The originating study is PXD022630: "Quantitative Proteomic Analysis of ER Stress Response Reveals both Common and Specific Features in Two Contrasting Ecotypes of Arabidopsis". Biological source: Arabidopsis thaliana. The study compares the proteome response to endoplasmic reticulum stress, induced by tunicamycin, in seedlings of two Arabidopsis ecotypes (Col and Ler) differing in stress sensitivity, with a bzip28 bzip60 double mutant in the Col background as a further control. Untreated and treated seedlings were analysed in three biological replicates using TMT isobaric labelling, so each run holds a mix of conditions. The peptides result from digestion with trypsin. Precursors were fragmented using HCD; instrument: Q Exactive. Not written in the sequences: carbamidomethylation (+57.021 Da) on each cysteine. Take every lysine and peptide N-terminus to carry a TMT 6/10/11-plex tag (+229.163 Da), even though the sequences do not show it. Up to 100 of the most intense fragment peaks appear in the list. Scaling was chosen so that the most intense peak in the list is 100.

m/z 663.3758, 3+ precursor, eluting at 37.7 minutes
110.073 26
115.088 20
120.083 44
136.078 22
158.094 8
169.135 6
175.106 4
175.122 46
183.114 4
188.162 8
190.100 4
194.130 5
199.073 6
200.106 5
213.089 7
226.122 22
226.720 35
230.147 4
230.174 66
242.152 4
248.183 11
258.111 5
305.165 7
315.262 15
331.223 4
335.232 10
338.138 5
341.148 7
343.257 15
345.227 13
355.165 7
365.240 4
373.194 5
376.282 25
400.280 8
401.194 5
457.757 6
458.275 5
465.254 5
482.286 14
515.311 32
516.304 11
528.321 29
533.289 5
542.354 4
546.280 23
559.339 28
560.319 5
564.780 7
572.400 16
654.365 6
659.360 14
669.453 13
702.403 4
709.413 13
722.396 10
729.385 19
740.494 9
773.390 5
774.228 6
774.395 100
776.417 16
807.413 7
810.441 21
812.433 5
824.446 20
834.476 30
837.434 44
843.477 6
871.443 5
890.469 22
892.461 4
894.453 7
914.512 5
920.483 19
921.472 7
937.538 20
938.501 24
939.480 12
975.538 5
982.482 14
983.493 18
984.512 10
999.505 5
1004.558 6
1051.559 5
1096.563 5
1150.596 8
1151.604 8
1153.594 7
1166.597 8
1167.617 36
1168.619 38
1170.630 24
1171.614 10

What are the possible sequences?
LTDYDTLLDNIHGLR [high]

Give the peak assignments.
immonium H 110.073
immonium Y 136.078
y1-17 158.094
y1 175.122
tag ion 230.174
a1 315.262
b1 343.257
y3 345.227
y4-17 465.254
y4 482.286
b3 559.339
y6 709.413
b4 722.396
y7-17 807.413
y7 824.446
b5 837.434
b6-18 920.483
b6-18 isotope 921.472
y8 937.538
b6 938.501
b7 1051.559

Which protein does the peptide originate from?
Inorganic pyrophosphatase TTM1 (TTM1, Q9C9B9), residues 116 to 130 (shared; other genes: 1).

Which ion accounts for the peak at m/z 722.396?
Assignment for m/z 722.396: b4, i.e. the first 4 residues (LTDY), charge 1+.

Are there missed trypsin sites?
No missed sites.